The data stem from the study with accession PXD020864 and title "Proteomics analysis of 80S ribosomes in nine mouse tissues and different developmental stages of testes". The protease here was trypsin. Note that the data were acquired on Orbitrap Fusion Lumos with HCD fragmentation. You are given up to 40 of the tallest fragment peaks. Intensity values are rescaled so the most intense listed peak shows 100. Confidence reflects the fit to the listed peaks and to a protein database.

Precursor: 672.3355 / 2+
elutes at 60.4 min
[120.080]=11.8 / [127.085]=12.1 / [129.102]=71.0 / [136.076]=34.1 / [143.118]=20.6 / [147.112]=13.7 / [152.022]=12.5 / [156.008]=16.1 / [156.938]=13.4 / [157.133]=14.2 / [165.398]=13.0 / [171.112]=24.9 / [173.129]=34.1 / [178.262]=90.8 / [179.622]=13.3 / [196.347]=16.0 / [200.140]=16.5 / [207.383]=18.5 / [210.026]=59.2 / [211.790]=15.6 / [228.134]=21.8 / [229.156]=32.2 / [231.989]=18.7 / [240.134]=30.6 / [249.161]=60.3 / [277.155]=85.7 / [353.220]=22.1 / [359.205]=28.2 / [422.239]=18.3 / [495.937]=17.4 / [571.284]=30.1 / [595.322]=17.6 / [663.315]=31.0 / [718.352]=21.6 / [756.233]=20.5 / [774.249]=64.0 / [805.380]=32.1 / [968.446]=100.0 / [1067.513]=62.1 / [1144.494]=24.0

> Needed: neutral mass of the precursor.
1342.656 Da, the result of (m/z minus 1.00728) times 2.

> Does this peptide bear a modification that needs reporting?
Modifications to report: none.

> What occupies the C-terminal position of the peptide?
It is arginine (R).

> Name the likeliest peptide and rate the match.
- IYVYSFPDSPR (confidence 0.99)

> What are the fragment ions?
y(3) (359.205); y(5) (571.284); y(6) (718.352); y(7) (805.380); y(8) (968.446); y(9) (1067.513); b(2) (277.155); a(2) (249.161); Imm-F (120.080); Imm-Y (136.076)